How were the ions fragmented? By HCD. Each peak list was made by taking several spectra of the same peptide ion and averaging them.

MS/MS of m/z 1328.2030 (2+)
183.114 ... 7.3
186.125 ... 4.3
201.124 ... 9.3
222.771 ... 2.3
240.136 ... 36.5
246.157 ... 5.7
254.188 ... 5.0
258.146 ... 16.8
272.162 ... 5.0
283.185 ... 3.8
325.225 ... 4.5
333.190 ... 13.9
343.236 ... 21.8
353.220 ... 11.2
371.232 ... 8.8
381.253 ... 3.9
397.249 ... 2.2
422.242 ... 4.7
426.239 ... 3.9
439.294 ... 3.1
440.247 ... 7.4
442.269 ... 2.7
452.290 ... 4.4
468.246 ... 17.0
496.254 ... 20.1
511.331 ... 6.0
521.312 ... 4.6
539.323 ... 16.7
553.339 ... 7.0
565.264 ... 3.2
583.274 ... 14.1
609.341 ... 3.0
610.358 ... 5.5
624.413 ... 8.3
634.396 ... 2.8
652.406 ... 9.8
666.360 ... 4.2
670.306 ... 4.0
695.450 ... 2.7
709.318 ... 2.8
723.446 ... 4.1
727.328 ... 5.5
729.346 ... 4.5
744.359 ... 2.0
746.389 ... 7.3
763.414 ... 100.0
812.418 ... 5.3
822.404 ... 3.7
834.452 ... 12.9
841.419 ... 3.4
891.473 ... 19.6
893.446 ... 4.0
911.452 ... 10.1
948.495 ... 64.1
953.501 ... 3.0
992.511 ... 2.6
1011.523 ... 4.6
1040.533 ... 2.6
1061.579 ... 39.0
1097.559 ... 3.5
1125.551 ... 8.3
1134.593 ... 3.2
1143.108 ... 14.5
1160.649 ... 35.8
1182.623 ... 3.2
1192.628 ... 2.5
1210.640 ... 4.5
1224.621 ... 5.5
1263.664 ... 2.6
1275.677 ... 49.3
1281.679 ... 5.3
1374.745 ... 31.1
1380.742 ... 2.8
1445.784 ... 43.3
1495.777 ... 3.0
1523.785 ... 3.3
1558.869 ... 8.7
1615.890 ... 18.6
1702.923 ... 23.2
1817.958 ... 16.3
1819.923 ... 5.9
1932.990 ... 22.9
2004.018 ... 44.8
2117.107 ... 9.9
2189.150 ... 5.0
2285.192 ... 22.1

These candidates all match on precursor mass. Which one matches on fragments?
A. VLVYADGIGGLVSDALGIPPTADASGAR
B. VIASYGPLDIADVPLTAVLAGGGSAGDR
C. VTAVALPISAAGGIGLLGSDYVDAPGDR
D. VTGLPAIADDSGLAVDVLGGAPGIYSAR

VTGLPAIADDSGLAVDVLGGAPGIYSAR, candidate D.

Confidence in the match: 99%
Annotated peaks:
* 183.11 = b2-H2O
* 201.12 = b2
* 240.14 = b3-H2O
* 246.16 = y2
* 258.15 = b3
* 272.16 = TGL internal
* 333.19 = y3
* 343.24 = a4
* 353.22 = b4-H2O
* 371.23 = b4
* 468.25 = PAIAD internal
* 496.25 = y4
* 511.33 = a6
* 521.31 = b6-H2O
* 539.32 = b6
* 583.27 = PAIADD internal
* 609.34 = y5
* 624.41 = a7
* 634.40 = b7-H2O
* 652.41 = b7
* 666.36 = y6
* 695.45 = a8
* 723.45 = b8
* 746.39 = y7-NH3
* 763.41 = y7
* 834.45 = y8
* 891.47 = y9
* 948.50 = y10
* 953.50 = b10
* 1040.53 = b11
* 1061.58 = y11
* 1097.56 = b12
* 1134.59 = y24-NH3++
* 1143.11 = y24++
* 1160.65 = y12
* 1192.63 = b13-H2O
* 1210.64 = b13
* 1263.66 = b14-H2O
* 1275.68 = y13
* 1281.68 = b14
* 1374.75 = y14
* 1380.74 = b15
* 1445.78 = y15
* 1495.78 = b16
* 1558.87 = y16
* 1615.89 = y17
* 1702.92 = y18
* 1817.96 = y19
* 1932.99 = y20
* 2004.02 = y21
* 2117.11 = y22
* 2285.19 = y24